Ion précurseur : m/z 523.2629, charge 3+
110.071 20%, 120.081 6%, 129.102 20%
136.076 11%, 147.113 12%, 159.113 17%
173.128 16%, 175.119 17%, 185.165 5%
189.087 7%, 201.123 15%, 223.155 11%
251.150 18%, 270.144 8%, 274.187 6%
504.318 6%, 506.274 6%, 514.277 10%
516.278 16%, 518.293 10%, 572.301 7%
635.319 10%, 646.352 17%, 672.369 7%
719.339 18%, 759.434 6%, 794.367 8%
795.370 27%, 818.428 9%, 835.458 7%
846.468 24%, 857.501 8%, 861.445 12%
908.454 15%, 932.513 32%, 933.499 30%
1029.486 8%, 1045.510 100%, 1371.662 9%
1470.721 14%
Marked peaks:
y(1) 175.12
y(4) 506.27
b(5) 572.30
y(5) 635.32
y(6)-64 672.37
b(6) 719.34
Possible peptides:
- KIESNM[Oxidation]LTEM[Oxidation]ALR (0.90)
Modified residues: oxidation on M6 and oxidation on M10 | Theoretical neutral mass: 1566.7746 Da | Precursor mass error: -4.9 ppm | Bond coverage: 5 of 12 | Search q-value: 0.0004

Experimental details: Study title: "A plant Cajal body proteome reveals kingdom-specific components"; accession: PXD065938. The origin of the sample is Nicotiana benthamiana. Cleaved with trypsin. Fragment peaks have been charge-reduced to 1+ wherever their charge could be determined.